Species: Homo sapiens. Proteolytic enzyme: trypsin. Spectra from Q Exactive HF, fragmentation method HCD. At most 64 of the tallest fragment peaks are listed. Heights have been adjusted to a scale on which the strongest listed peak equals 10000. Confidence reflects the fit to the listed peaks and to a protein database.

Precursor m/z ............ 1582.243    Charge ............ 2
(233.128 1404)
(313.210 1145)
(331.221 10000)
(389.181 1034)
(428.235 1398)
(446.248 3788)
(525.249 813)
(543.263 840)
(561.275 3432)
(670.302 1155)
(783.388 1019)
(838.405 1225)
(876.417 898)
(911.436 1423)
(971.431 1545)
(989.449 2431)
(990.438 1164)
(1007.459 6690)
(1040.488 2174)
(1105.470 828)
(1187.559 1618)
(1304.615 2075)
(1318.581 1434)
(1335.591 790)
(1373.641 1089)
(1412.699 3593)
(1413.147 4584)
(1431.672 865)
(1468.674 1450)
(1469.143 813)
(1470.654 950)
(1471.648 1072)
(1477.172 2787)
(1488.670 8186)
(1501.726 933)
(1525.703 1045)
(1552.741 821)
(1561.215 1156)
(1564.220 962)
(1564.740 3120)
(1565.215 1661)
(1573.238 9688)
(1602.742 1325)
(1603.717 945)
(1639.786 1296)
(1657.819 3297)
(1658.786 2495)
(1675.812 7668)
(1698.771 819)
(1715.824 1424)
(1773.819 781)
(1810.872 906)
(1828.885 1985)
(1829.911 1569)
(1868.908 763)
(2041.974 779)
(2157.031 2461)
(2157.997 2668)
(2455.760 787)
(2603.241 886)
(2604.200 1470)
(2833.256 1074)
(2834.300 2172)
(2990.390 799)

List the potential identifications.
LPESENLQEFWDNLIGGVDMVTDDDRR
Reliability: 0.99

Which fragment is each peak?
331.22 -> y2, 446.25 -> y3, 561.28 -> y4, 876.42 -> y7, 1007.46 -> y8, 1335.59 -> y12, 1675.81 -> y15, 838.41 -> y15++, 1304.62 -> y22++, 1477.17 -> y25++, 1525.70 -> y26++, 670.30 -> b6, 783.39 -> b7, 911.44 -> b8, 1040.49 -> b9, 1187.56 -> b10, 1373.64 -> b11, 1488.67 -> b12, 1828.89 -> b15, 2041.97 -> b18, 2157.03 -> b19, 2603.24 -> b23, 2833.26 -> b25, 313.21 -> y2-H2O, 428.24 -> y3-H2O, 543.26 -> y4-H2O, 989.45 -> y8-H2O, 990.44 -> y8-NH3, 1105.47 -> y9-NH3, 1318.58 -> y12-NH3, 1431.67 -> y13-NH3, 1657.82 -> y15-H2O, 1658.79 -> y15-NH3, 1773.82 -> y16-NH3, 1468.67 -> y25-NH3++, 1470.65 -> b12-H2O, 1471.65 -> b12-NH3, 1698.77 -> b14-NH3, 1810.87 -> b15-H2O, 1573.24 -> precursor-H2O++

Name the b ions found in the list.
b6, b7, b8, b9, b10, b11, b12, b15, b18, b19, b23 and b25.

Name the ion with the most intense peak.
Assignment for m/z 331.221: y2, i.e. the last 2 residues (RR), charge 1+.